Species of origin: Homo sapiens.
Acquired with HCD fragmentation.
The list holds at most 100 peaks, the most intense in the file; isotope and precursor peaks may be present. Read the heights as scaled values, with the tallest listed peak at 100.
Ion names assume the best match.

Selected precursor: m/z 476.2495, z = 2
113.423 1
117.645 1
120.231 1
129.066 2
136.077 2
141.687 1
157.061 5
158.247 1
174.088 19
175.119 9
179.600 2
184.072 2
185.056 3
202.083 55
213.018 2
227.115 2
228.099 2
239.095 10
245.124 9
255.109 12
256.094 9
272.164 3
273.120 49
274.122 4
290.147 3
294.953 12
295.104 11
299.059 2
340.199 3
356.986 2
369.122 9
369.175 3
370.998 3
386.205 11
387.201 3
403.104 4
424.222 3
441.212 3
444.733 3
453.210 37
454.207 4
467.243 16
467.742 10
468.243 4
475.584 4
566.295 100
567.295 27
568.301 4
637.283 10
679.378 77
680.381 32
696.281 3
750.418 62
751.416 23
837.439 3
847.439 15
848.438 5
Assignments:
| m/z | ion |
|---|---|
| 175.119 | y1 +R |
| 290.147 | y2 +D |
| 453.210 | y3 +Y |
| 566.295 | y4 +I |
| 679.378 | y5 +I |
| 750.418 | y6 +A |
| 202.083 | b2 +NS |
| 273.120 | b3 +A |
| 386.205 | b4 +I |
| 184.072 | b2-H2O |
| 185.056 | b2-NH3 |
| 255.109 | b3-H2O |
| 256.094 | b3-NH3 |
| 369.175 | b4-NH3 |
| 174.088 | a2 |
| 245.124 | a3 |
| 467.243 | parent-H2O²⁺ |
| 272.164 | int. SAI |
| 136.077 | immonium Y |
| 274.122 | b3 M+1 |
| 467.742 | parent-H2O²⁺ M+1 |
| 468.243 | parent-H2O²⁺ M+2 |
| 567.295 | y4 M+1 |
| 568.301 | y4 M+2 |
| 680.381 | y5 M+1 |
| 751.416 | y6 M+1 |
Best candidate: NSAIIYDR
Confidence in the match: 99%
Next best: none in contention
Precursor mass error: +2.4 ppm | Cleavages seen: 6 of 7 | Source protein: Ribonucleoside-diphosphate reductase large subunit (RRM1, P23921) | Residues: 132-139 | Taxon: Homo sapiens